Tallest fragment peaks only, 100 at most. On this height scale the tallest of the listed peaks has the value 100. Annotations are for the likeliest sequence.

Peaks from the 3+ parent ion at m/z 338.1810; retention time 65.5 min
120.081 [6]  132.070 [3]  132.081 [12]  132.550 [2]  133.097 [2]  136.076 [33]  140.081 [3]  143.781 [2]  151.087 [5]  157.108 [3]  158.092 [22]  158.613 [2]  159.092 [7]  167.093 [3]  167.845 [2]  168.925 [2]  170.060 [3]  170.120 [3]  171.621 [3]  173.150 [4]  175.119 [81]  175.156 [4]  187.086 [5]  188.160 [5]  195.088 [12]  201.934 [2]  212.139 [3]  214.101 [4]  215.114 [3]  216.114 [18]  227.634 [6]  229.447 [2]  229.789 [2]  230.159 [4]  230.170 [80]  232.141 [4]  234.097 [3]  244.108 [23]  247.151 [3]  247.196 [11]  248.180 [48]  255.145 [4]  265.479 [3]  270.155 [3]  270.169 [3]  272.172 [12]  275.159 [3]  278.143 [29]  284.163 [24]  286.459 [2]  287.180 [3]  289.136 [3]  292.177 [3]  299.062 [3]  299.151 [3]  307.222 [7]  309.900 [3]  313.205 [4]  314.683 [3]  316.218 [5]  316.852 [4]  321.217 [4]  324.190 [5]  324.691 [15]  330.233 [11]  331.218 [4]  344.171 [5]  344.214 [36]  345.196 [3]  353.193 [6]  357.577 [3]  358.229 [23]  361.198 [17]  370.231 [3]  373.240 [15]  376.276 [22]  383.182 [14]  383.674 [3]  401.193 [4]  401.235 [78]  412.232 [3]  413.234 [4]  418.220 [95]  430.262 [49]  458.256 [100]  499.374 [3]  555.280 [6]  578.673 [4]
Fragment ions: 175.119 [y1 +R]; 361.198 [y2 +W]; 418.220 [y3 +G]; 555.280 [y4 +H]; 278.143 [y4²⁺]; 344.214 [b1 +(tmt)-N]; 401.235 [b2 +G]; 458.256 [b3 +G]; 157.108 [y1-H2O]; 158.092 [y1-NH3]; 344.171 [y2-NH3]; 401.193 [y3-NH3]; 316.218 [a1]; 373.240 [a2]; 430.262 [a3]; 167.093 [internal-GH-CO]; 195.088 [internal-GH]; 216.114 [internal-GW-CO]; 244.108 [internal-GW]; 159.092 [imm(W)]; 230.170 [tag ion]
Interpretation: (tmt)-NGGHGWR, 0.99
Chemical formula: C41[13C]4H66N15[15N]O11
Error: +1.0 ppm
Bonds covered: 6 of 6
Protein: Nephronectin (NPNT, Q6UXI9)
Measured neutral mass: 1011.521 Da

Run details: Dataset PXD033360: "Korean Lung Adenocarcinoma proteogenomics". The material is from Homo sapiens. The sample: material: lung tissue; clinical group: never-smoker lung adenocarcinoma without EGFR or ALK alteration; extract: tryptic peptides, high-pH reversed-phase fraction, global proteome; fraction: 9. Cleaved with trypsin. Instrument = Q Exactive; fragmentation = HCD.